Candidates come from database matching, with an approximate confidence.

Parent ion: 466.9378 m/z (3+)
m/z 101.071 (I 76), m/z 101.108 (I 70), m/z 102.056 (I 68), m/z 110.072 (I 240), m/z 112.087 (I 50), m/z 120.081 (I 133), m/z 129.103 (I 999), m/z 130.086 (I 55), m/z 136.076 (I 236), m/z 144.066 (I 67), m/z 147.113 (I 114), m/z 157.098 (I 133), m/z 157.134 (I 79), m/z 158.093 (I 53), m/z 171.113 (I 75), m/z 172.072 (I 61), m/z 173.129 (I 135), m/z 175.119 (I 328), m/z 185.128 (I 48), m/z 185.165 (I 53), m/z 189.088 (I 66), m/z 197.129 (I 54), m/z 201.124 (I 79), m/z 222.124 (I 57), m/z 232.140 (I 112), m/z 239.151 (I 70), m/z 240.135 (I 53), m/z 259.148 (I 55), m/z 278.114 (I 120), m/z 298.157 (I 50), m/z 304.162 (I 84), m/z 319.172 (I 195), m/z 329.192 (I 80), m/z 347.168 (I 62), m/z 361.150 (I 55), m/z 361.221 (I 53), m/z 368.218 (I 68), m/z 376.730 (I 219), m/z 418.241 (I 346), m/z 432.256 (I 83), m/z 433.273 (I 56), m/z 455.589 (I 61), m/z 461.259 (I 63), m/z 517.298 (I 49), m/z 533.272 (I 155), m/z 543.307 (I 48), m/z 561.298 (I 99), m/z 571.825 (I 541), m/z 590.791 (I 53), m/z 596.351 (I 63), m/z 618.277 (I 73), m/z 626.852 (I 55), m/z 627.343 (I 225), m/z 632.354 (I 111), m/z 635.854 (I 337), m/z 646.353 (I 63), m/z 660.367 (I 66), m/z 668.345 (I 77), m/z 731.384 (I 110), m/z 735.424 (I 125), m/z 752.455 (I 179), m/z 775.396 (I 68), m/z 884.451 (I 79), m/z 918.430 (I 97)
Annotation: 175.119 = y1 +R, 232.140 = y2 +G, 329.192 = y3 +P, 752.455 = y7, 376.730 = y7++, 433.273 = y8++ +I, 543.307 = y10++ +GY, 571.825 = y11++ +G, 635.854 = y12++ +Q, 158.093 = y1-NH3, 735.424 = y7-NH3, 368.218 = y7-NH3++, 627.343 = y12-NH3++, 239.151 = b2-H2O, 240.135 = b2-NH3, 120.081 = b2-H2O++, 101.108 = a1, 461.259 = p-NH3+++, 278.114 = GGY internal, 101.071 = imm. Q, 112.087 = imm. R-NH3, 136.076 = imm. Y
ID: KQGGYIPGIRPGR (99%)
Modifications: none; Molecular formula: C62H103N21O16; Taxon: Myxococcus xanthus

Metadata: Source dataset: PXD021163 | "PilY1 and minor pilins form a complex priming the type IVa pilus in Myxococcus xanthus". The biological source of the sample is Myxococcus xanthus DK 1622. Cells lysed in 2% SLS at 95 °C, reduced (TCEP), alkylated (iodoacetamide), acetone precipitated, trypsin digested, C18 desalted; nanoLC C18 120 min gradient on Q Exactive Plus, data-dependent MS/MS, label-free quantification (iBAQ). Sample details: strain: DK1622 derivative. Cleavage enzyme: trypsin.